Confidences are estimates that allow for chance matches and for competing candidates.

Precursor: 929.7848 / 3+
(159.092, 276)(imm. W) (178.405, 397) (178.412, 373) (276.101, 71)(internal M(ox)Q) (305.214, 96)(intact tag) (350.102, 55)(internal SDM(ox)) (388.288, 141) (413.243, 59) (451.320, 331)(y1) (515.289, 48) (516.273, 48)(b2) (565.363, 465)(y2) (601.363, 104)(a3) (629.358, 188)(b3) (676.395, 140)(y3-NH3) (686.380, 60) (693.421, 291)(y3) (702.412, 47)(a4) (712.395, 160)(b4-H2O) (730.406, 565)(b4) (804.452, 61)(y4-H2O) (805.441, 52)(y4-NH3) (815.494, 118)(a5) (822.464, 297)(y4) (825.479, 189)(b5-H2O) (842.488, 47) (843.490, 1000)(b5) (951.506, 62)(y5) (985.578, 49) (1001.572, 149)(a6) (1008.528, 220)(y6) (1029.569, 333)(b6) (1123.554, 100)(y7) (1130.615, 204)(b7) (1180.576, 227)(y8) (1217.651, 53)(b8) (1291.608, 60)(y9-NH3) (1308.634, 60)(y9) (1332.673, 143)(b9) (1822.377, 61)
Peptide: (tmtpro)-D(-h2o)NLTLWTSDM(ox)QGDGEEQNK(tmtpro) (0.90)
Modifications: a TMTpro tag on the N-terminus, dehydration on D1, oxidation on M10 and a TMTpro tag on K19
Calculated monoisotopic mass: 2786.3314 Da
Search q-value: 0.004
Protein: 14-3-3 protein epsilon (YWHAE, P62258)
Protein positions: 226-244
Taxon: Homo sapiens

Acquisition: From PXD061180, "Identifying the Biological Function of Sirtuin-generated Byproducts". Taxonomy: Homo sapiens. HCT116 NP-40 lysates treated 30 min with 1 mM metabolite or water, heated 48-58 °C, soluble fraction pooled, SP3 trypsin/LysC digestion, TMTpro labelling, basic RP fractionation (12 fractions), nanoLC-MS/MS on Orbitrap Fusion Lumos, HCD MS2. Recorded for this sample: strain: HCT116; material: cell lysate; extract: soluble fraction after 48-58 °C heat gradient; multiplexed treatments: water control, O-acetyl-ADP-ribose, ADP-ribose, nicotinamide, NAD, AMP (1 mM each). Cleaved with trypsin. The peptide ions were fragmented by HCD; the mass spectrometer was Orbitrap Fusion Lumos.